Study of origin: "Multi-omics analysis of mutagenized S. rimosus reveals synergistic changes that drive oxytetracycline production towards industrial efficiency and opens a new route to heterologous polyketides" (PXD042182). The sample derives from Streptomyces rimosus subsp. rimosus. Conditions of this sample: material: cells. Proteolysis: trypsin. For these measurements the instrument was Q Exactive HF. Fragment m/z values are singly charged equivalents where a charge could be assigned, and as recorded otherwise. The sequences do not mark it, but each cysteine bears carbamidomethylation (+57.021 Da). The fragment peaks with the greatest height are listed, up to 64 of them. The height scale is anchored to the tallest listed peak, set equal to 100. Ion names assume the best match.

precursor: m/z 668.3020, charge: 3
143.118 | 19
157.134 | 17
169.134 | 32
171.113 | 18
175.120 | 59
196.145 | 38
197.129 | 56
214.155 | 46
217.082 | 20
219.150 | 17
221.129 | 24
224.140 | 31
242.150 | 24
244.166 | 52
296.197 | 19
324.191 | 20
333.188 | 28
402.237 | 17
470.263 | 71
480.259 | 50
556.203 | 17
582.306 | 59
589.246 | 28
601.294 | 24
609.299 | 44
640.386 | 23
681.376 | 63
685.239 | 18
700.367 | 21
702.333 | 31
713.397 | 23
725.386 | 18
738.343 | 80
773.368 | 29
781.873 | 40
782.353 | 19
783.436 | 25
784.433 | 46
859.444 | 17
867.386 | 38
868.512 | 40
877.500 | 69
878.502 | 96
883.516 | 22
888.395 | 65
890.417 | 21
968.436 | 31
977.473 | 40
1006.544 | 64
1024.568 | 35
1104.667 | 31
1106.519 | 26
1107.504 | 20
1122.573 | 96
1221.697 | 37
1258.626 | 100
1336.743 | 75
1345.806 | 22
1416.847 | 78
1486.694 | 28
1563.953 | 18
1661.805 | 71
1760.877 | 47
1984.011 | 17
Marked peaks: y1 at 175.120 | y3 at 333.188 | y4 at 480.259 | b5 at 589.246 | y5 at 609.299 | b6 at 702.333 | y6 at 738.343 | b7 at 773.368 | y7 at 867.386 | b8 at 888.395 | y8 at 968.436
Rank 1: KSEDEIADFTEEEFASR [very strong, 99%]
Modifications: none; Formula: C85H127N21O35; Calculated monoisotopic mass: 2001.8803 Da; Precursor mass error: +1.9 ppm; Intensity explained: 20%; Bond coverage: 11 of 16; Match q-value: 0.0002; Neutral mass: 2001.884 Da; Order not shown by the fragments: K1-E5, A15-S16